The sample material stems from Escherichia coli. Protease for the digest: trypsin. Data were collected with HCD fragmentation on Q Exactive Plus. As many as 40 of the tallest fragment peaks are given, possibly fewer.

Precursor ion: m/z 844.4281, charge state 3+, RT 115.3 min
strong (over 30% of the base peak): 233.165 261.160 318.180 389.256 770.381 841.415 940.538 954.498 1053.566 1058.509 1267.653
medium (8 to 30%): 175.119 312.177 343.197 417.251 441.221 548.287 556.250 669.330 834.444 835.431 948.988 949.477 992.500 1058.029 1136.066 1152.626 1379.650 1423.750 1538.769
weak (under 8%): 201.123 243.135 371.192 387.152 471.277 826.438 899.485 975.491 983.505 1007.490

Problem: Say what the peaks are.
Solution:
* 175.119 = y1
* 312.177 = y2
* 441.221 = y3
* 556.250 = y4
* 669.330 = y5
* 770.381 = y6
* 841.415 = y7
* 954.498 = y8
* 1053.566 = y9
* 1152.626 = y10
* 1267.653 = y11
* 1423.750 = y13
* 1538.769 = y14
* 826.438 = y15++
* 948.988 = y18++
* 992.500 = y19++
* 1058.029 = y20++
* 1136.066 = y22++
* 261.160 = b2
* 318.180 = b3
* 417.251 = b4
* 548.287 = b5
* 1379.650 = b14
* 975.491 = b10-H2O
* 233.165 = a2
* 389.256 = a4
* 201.123 = internal-SL
* 371.192 = internal-GVDV
* 387.152 = internal-DGVD

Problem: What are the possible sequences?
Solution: FIGVMSGTSLDGVDVVLATIDEHR - very strong